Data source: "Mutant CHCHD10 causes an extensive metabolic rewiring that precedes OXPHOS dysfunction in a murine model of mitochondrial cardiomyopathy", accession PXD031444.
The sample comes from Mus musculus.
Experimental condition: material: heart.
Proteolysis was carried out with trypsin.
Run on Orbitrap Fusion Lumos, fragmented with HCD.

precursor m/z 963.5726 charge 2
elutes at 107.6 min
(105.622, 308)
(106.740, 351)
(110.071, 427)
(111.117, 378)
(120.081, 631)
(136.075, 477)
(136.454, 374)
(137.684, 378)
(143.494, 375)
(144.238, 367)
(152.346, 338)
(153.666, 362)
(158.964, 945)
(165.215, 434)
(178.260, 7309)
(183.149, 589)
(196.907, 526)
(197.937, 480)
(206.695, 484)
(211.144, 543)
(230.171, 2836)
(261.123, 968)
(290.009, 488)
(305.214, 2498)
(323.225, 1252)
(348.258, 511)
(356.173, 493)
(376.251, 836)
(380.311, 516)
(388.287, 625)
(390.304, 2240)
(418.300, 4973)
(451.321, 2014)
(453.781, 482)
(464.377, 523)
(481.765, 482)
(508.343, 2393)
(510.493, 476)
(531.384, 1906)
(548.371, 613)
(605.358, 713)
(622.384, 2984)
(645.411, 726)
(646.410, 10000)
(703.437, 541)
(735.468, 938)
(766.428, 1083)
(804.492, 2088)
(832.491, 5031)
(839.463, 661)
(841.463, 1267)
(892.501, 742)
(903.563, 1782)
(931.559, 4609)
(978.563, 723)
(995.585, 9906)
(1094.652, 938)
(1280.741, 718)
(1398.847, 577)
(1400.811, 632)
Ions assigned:
* 136.075 = imm. Y
* 261.123 = int PY
* 305.214 = intact tag
* 390.304 = a1+
* 418.300 = b1+
* 451.321 = y1+
* 508.343 = y2+
* 531.384 = b2+
* 605.358 = y3-NH3+
* 622.384 = y3+
* 646.410 = b3+
* 735.468 = y4+
* 804.492 = a4+
* 832.491 = b4+
* 903.563 = a5+
* 931.559 = b5+
* 978.563 = y6-NH3+
* 995.585 = y6+
* 1094.652 = y7+
* 1280.741 = y8+
Candidates, best first:
* [TMTpro]-ILDWVPYINGK[TMTpro]	99%
Mods: a TMTpro tag on the N-terminus and a TMTpro tag on K11; Chemical formula: C80[13C]14H146N16[15N]4O22; Error: +1.8 ppm; Intensity explained: 64%; Bonds covered: 9 of 10; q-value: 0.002; Protein: Cytochrome b-c1 complex subunit 10 (Uqcr11, Q9CPX8); Location: 41-51; Neutral mass: 1925.131 Da; Order taken from the database: P6-Y7